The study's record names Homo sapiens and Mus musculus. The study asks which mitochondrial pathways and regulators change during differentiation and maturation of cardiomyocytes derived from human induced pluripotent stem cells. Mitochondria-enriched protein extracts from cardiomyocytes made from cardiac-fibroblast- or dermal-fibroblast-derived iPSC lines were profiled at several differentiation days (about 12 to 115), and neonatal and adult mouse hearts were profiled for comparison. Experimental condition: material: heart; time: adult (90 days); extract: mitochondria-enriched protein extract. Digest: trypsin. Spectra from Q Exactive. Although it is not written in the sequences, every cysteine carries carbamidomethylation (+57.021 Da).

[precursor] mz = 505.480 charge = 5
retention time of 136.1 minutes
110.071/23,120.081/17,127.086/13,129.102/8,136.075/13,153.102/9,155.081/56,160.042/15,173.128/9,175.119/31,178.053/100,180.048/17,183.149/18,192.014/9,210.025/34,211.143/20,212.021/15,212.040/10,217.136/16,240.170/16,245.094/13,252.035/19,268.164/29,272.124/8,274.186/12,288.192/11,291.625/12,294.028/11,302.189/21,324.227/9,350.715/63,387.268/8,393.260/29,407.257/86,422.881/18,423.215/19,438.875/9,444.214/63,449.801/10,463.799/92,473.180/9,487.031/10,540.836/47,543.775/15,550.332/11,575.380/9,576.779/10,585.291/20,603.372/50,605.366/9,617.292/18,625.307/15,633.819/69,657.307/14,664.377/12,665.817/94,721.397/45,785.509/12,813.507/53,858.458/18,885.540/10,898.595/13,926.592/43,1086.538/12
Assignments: 175.119 -> y1; 274.186 -> y2; 387.268 -> y3; 550.332 -> y4; 664.377 -> y5; 721.397 -> y6; 858.458 -> y7; 1086.538 -> y9; 543.775 -> y9++; 617.292 -> y10++; 665.817 -> y11++; 444.214 -> y11+++; 603.372 -> b5; 302.189 -> b5++; 350.715 -> b6++; 813.507 -> b7; 926.592 -> b8; 463.799 -> b8++; 540.836 -> b10++; 585.291 -> y10-CH4SO++; 633.819 -> y11-CH4SO++; 657.307 -> y11-NH3++; 575.380 -> a5; 785.509 -> a7; 898.595 -> a8; 127.086 -> int(PG-CO); 155.081 -> int(PG); 183.149 -> int(IP-CO); 211.143 -> int(IP); 245.094 -> int(PM(ox)); 268.164 -> int(LPG); 324.227 -> int(PIL); 473.180 -> int(PM(ox)NN); 110.071 -> Imm-H; 136.075 -> Imm-Y
Proposed peptide: HRIPVPILPGLPM(ox)NNHGNYIVR
Certainty: 99%
Other candidates: none close
Formula: C114H183N35O28S; Calculated mass: 2522.3693 Da; Share of listed intensity explained: 65%; Cleavages seen: 15 of 21; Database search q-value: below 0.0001; From protein: Electron transfer flavoprotein-ubiquinone oxidoreductase, mitochondrial (Etfdh, Q921G7); Protein's organism: Mus musculus; Neutral mass: 2522.364 Da